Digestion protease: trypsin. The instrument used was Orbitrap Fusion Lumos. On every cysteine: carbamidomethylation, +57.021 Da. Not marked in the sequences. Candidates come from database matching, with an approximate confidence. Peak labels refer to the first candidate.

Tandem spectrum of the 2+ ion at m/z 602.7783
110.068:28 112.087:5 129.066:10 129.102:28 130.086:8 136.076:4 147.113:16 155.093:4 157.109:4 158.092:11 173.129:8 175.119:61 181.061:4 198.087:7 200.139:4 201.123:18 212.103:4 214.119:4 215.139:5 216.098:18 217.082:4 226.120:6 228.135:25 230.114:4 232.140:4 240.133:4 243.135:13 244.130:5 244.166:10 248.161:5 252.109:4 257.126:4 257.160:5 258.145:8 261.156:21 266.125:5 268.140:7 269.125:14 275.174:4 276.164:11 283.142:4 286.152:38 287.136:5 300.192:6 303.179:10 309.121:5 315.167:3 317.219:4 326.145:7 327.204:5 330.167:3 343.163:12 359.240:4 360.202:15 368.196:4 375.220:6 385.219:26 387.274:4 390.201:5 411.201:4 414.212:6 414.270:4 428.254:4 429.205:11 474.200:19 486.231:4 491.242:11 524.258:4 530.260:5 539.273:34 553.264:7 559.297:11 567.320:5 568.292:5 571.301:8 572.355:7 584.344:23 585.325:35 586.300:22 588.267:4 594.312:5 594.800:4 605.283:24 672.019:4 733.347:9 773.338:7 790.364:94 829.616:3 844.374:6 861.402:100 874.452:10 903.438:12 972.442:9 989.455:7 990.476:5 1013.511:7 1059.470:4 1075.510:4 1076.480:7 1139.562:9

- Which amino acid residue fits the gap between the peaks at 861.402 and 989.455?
  The separation is 128.053, consistent with glutamine (Q) at residue mass 128.059.

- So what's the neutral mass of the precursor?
  Using (m/z − 1.00728) × 2, the mass is 1203.542 Da.

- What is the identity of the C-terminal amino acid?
  The residue is arginine (R).

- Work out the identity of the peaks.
  175.119 [y1 +R], 232.140 [y2 +G], 303.179 [y3 +A], 360.202 [y4 +G], 491.242 [y5 +M], 605.283 [y6 +N], 733.347 [y7 +Q], 790.364 [y8 +G], 861.402 [y9 +A], 989.455 [y10 +Q], 1076.480 [y11 +S], 129.066 [b2 +GA], 216.098 [b3 +S], 157.109 [y1-18], 158.092 [y1-17], 286.152 [y3-17], 588.267 [y6-17], 773.338 [y8-17], 844.374 [y9-17], 972.442 [y10-17], 1059.470 [y11-17], 198.087 [b3-18], 326.145 [b4-18], 257.126 [internal QAG], 269.125 [internal ASQ-18], 287.136 [internal ASQ], 112.087 [imm(R-17)]

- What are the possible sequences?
  GASQAGQNMGAGR
Confidence: 0.99

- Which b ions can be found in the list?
  b2 and b3.